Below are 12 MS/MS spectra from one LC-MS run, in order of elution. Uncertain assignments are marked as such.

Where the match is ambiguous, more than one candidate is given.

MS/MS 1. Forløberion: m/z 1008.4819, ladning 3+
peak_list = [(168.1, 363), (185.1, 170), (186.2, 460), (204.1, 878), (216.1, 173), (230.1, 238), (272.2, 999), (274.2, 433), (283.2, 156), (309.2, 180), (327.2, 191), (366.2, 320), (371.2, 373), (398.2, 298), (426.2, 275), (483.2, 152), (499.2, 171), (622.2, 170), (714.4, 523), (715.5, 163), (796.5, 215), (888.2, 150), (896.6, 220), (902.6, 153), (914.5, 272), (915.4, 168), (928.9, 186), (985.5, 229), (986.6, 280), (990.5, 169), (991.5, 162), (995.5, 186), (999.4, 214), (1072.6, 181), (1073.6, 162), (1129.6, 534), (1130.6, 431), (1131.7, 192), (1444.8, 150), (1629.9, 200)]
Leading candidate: QTNVGQNASTSAAYGQNSLGSASLSQQHSK via the M+2 peak
Estimated confidence: 65%
Other possibilities: QTNVGQNASTSAAYGQN[+0.9840]SLGSASLSQQHSK via the M+1 peak (prob. 15%); something unlisted (prob. 20%)
Protein: Mastermind-like protein 1 (Maml1, Q6T264)
Labelled peaks under the best match: 1129.6 [y11], 714.4 [y6], 186.2 [y3^2], 1130.6 [y11+i], 371.2 [y3], 426.2 [b4-NH3], 914.5 [y8], 230.1 [b2], 985.5 [y9], 896.6 [y17^2], 796.5 [b8-NH3], 327.2 [b3-NH3], 1072.6 [y10], 216.1 [y2-H2O], 499.2 [y4], 915.4 [y8+i], 715.5 [y6+i], 483.2 [b5-NH3]

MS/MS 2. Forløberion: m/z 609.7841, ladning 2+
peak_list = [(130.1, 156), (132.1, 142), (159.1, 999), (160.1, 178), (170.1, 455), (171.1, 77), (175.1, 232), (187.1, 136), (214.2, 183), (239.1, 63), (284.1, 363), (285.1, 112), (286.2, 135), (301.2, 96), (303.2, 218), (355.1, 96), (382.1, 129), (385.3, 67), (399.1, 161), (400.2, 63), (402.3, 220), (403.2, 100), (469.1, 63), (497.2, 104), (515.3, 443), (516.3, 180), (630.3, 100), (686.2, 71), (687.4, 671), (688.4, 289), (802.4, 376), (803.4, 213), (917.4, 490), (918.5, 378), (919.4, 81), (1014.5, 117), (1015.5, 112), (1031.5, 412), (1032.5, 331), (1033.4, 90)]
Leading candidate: WNDDGDLVQR via the M+1 peak
Estimated confidence: 99%
Other possibilities: none found
Share of listed intensity explained: 56%
Protein: Retinoic acid early-inducible protein 1-gamma (Raet1c, O08604)
Residues whose order the peaks leave open: none
Labelled peaks: 687.4 [y6], 917.4 [y8], 515.3 [y4], 1031.5 [y9], 802.4 [y7], 284.1 [b2-NH3], 1032.5 [y9+i], 688.4 [y6+i], 175.1 [y1], 402.3 [y3], 303.2 [y2], 803.4 [y7+i], 399.1 [b3-NH3], 286.2 [y2-NH3], 1014.5 [y9-NH3], 630.3 [y5], 301.2 [b2], 686.2 [b6-NH3], 385.3 [y3-NH3]

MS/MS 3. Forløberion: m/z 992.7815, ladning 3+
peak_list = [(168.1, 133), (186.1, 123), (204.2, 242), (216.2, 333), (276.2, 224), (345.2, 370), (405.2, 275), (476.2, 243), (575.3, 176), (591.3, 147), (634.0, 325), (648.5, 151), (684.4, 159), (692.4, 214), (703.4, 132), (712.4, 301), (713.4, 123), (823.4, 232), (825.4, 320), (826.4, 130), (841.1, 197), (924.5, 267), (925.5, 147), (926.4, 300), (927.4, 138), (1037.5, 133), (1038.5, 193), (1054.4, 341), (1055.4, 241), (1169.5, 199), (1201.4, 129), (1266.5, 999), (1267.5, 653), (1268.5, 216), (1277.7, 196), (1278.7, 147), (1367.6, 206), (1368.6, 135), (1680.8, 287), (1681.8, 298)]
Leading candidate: SQEMVHLVNKEPSETPDQCMTADETR via the M+1 peak
Estimated confidence: 99%
Other possibilities: none found
Share of listed intensity explained: 86%
Protein: CD44 antigen (Cd44, P15379)
Residues whose order the peaks leave open: S1-Q2, K10-E11, P12-E14, A22-D23, T25-R26
Labelled peaks: 1266.5 [y11], 1267.5 [y11+i], 345.2 [b3], 1054.4 [y9], 216.2 [b2], 634.0 [y11^2], 825.4 [b7], 712.4 [b6], 926.4 [y8], 1681.8 [y15+i], 1680.8 [y15], 405.2 [y3], 924.5 [b8], 476.2 [b4], 1055.4 [y9+i], 823.4 [y7], 276.2 [y2], 692.4 [y6], 1367.6 [y12], 1169.5 [y10], 841.1 [y15^2], 1038.5 [b9], 575.3 [b5], 648.5 [b11^2], 591.3 [y5], 925.5 [b8+i], 927.4 [y8+i], 1368.6 [y12+i], 1037.5 [y9-NH3], 826.4 [b7+i], 1201.4 [y21^2], 713.4 [b6+i]

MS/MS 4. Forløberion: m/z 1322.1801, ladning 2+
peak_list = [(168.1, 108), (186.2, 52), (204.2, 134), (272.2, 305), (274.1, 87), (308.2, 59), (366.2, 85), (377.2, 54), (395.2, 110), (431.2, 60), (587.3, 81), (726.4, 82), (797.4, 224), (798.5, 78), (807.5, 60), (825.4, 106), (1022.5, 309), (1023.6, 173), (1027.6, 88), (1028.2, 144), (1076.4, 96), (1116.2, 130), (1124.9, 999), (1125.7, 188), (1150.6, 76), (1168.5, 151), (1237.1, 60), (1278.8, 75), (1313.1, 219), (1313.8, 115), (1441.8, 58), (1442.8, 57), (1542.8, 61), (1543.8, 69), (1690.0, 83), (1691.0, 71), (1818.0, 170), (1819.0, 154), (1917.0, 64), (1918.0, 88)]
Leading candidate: LGHSPPHVQFTYQQPQPLSVEPR via the M+1 peak
Estimated confidence: 98%
Other possibilities: none found
Share of listed intensity explained: 75%
Protein: Plexin-B2 (Plxnb2, B2RXS4)
Residues whose order the peaks leave open: L1-G2, P15-Q16, P17-L18, S19-E21, P22-R23
Labelled peaks: 1124.9 [y19^2], 1022.5 [y9], 272.2 [y2], 797.4 [y7], 1023.6 [y9+i], 1818.0 [y15], 1819.0 [y15+i], 1168.5 [y20^2], 395.2 [b4], 825.4 [b8], 1076.4 [y18^2], 1027.6 [y17^2], 1918.0 [y16+i], 1690.0 [y14], 726.4 [b7], 587.3 [y5], 798.5 [y7+i], 1150.6 [y10], 1278.8 [y11], 1691.0 [y14+i], 1543.8 [y13+i], 1917.0 [y16], 1542.8 [y13], 807.5 [b8-H2O], 1237.1 [y21^2], 308.2 [b3], 1441.8 [y12], 1442.8 [y12+i], 377.2 [b4-H2O]

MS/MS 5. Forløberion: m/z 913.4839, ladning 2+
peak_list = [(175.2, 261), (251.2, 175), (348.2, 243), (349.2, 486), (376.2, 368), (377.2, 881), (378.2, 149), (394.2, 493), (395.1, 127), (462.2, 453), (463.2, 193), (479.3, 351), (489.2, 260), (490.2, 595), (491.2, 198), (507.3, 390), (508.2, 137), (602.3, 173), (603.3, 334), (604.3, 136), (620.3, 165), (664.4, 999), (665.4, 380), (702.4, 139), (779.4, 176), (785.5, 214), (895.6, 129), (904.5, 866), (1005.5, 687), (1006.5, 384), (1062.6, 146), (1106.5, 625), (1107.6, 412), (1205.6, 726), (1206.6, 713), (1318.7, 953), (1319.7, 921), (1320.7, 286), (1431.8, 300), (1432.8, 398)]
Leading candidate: QGAHIIVTPEDGIYGVR via the M+1 peak
Estimated confidence: 99%
Other possibilities: none found
Share of listed intensity explained: 72%
Protein: Pantetheinase (Vnn1, Q9Z0K8)
Residues whose order the peaks leave open: Q1-H4, P9-E10, G12-V16
Labelled peaks: 664.4 [y6], 1318.7 [y12], 1319.7 [y12+i], 377.2 [b4-NH3], 1205.6 [y11], 1005.5 [y9], 1106.5 [y10], 490.2 [b5-NH3], 394.2 [b4], 1107.6 [y10+i], 507.3 [b5], 1006.5 [y9+i], 665.4 [y6+i], 376.2 [b4-H2O], 479.3 [a5], 603.3 [b6-NH3 or y11^2], 1431.8 [y13], 175.2 [y1], 489.2 [b5-H2O], 491.2 [b5-NH3+i], 779.4 [y7], 602.3 [b6-H2O], 620.3 [b6], 378.2 [b4-NH3+i], 702.4 [b7-NH3], 508.2 [b5+i], 395.1 [b4+i]

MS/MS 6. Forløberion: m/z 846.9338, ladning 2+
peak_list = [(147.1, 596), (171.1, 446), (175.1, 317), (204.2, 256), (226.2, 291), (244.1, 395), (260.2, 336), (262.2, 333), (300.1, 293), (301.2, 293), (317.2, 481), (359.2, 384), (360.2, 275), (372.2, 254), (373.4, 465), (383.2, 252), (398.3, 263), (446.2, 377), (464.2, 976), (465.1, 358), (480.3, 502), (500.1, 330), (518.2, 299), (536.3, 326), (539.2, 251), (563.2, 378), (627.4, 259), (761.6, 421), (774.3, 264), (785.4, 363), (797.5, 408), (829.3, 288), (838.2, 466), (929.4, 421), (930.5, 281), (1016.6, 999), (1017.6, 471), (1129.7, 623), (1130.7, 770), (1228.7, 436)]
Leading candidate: DSNM[+15.9949]VLSNSNQLLLK via the M+1 peak
Estimated confidence: 95%
Other possibilities: none found
Share of listed intensity explained: 48%
Protein: Kin of IRRE-like protein 1 (Kirrel1, Q80W68)
Residues whose order the peaks leave open: D1-N3, N8-L12
Labelled peaks: 1016.6 [y9], 464.2 [b4], 1129.7 [y10], 147.1 [y1], 317.2 [b3], 1017.6 [y9+i], 373.4 [y3], 1228.7 [y11], 929.4 [y8], 563.2 [b5], 446.2 [b4-H2O], 465.1 [b4+i], 260.2 [y2], 175.1 [a2], 300.1 [b3-NH3], 930.5 [y8+i]

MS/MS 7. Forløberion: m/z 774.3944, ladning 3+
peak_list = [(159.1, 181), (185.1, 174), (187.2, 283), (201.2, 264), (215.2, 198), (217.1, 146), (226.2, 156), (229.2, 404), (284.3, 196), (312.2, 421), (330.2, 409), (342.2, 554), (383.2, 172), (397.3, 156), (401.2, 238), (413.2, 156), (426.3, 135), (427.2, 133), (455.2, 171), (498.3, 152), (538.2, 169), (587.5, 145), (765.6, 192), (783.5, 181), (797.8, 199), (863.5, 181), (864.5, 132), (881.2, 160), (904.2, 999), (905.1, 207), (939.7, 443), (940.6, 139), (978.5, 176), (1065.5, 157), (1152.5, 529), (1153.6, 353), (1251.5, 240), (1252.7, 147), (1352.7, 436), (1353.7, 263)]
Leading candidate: IDTIAPDEITVSSDFEARNVK via the M+1 peak
Estimated confidence: 99%
Other possibilities: none found
Share of listed intensity explained: 64%
Protein: Ephrin type-A receptor 2 (Epha2, Q03145)
Residues whose order the peaks leave open: I1-D2, P6-D7, E8-I9, F15-E16, A17-K21
Labelled peaks: 904.2 [y16^2], 342.2 [y3-H2O], 1152.5 [y10], 939.7 [y17^2], 1352.7 [y12], 312.2 [b3-H2O], 330.2 [b3], 229.2 [b2], 1153.6 [y10+i], 201.2 [a2], 1353.7 [y12+i], 1251.5 [y11], 797.8 [y14^2], 863.5 [y7], 978.5 [y8], 1065.5 [y9], 498.3 [y4-H2O], 1252.7 [y11+i], 587.5 [y5]

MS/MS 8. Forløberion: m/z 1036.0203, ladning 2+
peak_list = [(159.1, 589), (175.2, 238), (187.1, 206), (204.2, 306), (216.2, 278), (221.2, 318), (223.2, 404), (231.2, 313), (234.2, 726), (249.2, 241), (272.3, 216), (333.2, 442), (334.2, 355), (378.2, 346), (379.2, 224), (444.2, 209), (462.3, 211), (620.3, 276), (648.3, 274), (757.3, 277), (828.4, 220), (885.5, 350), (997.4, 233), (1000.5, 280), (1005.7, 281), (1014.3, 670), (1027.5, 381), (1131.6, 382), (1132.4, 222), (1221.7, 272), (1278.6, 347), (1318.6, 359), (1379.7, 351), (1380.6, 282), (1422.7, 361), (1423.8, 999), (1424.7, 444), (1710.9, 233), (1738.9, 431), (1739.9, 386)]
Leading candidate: FTFALGREGLQSDWEVSK via the M+1 peak
Estimated confidence: 85%
Other possibilities: FTFALGREGLQ[+0.9840]SDWEVSK (prob. 5%)
Share of listed intensity explained: 33%
Protein: Cadherin-17 (Cdh17, Q9R100)
Residues whose order the peaks leave open: F1-T2, F3-D13, S17-K18
Labelled peaks under the best match: 234.2 [y2], 159.1 [Imm-W], 333.2 [y3], 1422.7 [b13], 378.2 [b3-H2O], 221.2 [a2], 231.2 [b2-H2O], 216.2 [y2-H2O], 620.3 [b6-NH3], 648.3 [y5], 249.2 [b2], 462.3 [y4], 444.2 [y4-H2O]

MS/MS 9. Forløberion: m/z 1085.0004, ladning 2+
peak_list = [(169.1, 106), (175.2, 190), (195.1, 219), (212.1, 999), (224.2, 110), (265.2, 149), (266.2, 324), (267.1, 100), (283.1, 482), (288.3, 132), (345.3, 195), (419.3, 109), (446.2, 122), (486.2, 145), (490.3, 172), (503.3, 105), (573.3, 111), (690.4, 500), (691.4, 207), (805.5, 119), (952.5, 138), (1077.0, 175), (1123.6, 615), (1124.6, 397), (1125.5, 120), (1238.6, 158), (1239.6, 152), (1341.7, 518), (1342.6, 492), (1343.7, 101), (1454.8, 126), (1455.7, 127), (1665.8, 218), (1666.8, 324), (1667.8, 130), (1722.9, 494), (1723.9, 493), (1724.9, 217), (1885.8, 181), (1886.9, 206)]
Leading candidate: NPAYGPNICDGNFDTVAMLR via the M+1 peak
Estimated confidence: 98%
Other possibilities: none found
Share of listed intensity explained: 83%
Protein: Matrix metalloproteinase-14 (Mmp14, P53690)
Residues whose order the peaks leave open: N1-P2, P6-N7, G11-N12, T15-V16
Labelled peaks: 212.1 [b2], 1123.6 [y10], 1341.7 [y12], 690.4 [y6], 1722.9 [y16], 1723.9 [y16+i], 1342.6 [y12+i], 283.1 [b3], 1124.6 [y10+i], 266.2 [b3-NH3], 195.1 [b2-NH3], 1665.8 [y15], 691.4 [y6+i], 1886.9 [y17+i], 175.2 [y1], 1885.8 [y17], 490.3 [y4], 1238.6 [y11], 1239.6 [y11+i], 265.2 [b3-H2O], 486.2 [b5-NH3], 952.5 [y8], 288.3 [y2], 1455.7 [y13+i], 1454.8 [y13], 446.2 [b4], 805.5 [y7], 419.3 [y3], 503.3 [b5]

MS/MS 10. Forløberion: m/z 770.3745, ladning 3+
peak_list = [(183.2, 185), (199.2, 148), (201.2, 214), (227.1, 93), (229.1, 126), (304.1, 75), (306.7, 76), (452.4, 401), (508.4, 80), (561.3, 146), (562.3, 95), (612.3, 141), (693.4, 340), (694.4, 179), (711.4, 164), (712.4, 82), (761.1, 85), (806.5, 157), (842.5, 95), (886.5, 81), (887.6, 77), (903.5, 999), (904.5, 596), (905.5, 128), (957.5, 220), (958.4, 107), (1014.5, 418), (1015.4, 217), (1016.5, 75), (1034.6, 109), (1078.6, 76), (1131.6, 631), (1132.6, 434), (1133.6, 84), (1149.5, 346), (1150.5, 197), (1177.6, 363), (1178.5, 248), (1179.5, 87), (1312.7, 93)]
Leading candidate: VRNNQVMDGYPMPIGQFWR via the M+1 peak
Estimated confidence: 99%
Other possibilities: none found
Share of listed intensity explained: 73%
Protein: Matrix metalloproteinase-14 (Mmp14, P53690)
Residues whose order the peaks leave open: V1-Q5, G15-Q16, F17-R19
Labelled peaks: 903.5 [y7], 1131.6 [y9], 904.5 [y7+i], 1132.6 [y9+i], 1014.5 [b9], 452.4 [y7^2], 1177.6 [b10], 693.4 [y5], 1178.5 [b10+i], 957.5 [b8], 1015.4 [b9+i], 694.4 [y5+i], 711.4 [b6], 806.5 [y6], 612.3 [b5], 1034.6 [y8], 958.4 [b8+i], 842.5 [b7], 712.4 [b6+i], 886.5 [y7-NH3], 508.4 [y3], 306.7 [b5^2]

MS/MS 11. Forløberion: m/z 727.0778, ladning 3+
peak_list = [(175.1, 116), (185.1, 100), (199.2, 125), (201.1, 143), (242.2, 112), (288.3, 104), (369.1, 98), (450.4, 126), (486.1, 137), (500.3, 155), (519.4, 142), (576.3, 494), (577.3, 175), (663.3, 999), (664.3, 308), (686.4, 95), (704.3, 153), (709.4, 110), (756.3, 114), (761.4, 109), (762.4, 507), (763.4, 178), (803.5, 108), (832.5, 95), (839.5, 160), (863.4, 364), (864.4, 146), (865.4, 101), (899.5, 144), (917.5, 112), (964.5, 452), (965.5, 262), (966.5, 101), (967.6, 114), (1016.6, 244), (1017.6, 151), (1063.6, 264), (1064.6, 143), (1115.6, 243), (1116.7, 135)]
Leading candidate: ALKPGSLYSVVVTTVSGGISSR via the M+1 peak
Estimated confidence: 99%
Other possibilities: none found
Share of listed intensity explained: 74%
Protein: Receptor-type tyrosine-protein phosphatase beta (Ptprb, B2RU80)
Residues whose order the peaks leave open: A1-L2, K3-L7, Y8-S9, G18-S21
Labelled peaks: 663.3 [y7], 762.4 [y8], 576.3 [y6], 964.5 [y10], 863.4 [y9], 664.3 [y7+i], 1063.6 [y11], 965.5 [y10+i], 1016.6 [b10], 1115.6 [b11], 763.4 [y8+i], 577.3 [y6+i], 1017.6 [b10+i], 864.4 [y9+i], 899.5 [b9-H2O], 1064.6 [y11+i], 519.4 [y5], 1116.7 [b11+i], 175.1 [y1], 756.3 [y15^2], 917.5 [b9], 709.4 [b14^2], 185.1 [b2]

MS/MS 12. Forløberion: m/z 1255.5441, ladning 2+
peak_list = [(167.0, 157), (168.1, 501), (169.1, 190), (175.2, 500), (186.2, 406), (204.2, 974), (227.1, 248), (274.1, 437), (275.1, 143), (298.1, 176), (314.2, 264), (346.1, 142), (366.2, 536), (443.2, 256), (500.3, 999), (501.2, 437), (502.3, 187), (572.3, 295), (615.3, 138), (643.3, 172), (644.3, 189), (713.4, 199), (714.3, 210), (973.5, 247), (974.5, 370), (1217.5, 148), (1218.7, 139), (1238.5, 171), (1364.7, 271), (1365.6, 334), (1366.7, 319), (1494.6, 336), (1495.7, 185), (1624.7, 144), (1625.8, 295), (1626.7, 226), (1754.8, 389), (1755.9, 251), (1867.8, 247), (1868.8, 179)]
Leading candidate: APESEELEMEFEDMEN[+0.9840]VPLDR
Estimated confidence: 60%
Other possibilities: APESEELEMEFEDMENVPLDR via the M+1 peak (prob. 30%)
Protein: Insulin receptor (Insr, P15208)
Labelled peaks under the best match: 500.3 [y4], 175.2 [y1], 501.2 [y4+i], 1754.8 [y14], 974.5 [y8], 1494.6 [y12], 1365.6 [y11], 1366.7 [y11+i], 1625.8 [y13], 1755.9 [y14+i], 1867.8 [y15], 1626.7 [y13+i], 714.3 [y6], 169.1 [b2], 1495.7 [y12+i], 1868.8 [y15+i], 298.1 [b3], 643.3 [b6], 615.3 [a6]

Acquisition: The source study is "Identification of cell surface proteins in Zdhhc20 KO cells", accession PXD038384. The origin of the sample is Mus musculus. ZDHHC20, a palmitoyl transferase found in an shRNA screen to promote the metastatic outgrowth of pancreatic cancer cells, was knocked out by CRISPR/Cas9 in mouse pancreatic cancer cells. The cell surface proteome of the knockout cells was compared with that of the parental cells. Conditions of this sample: material: pancreatic cancer cells; genotype: wild type (parental); extract: cell surface biotinylation enrichment. Proteolysis: trypsin. For these measurements the instrument was Orbitrap Fusion Lumos and fragmentation was done by HCD. Fragment tolerance: 0.5 m/z.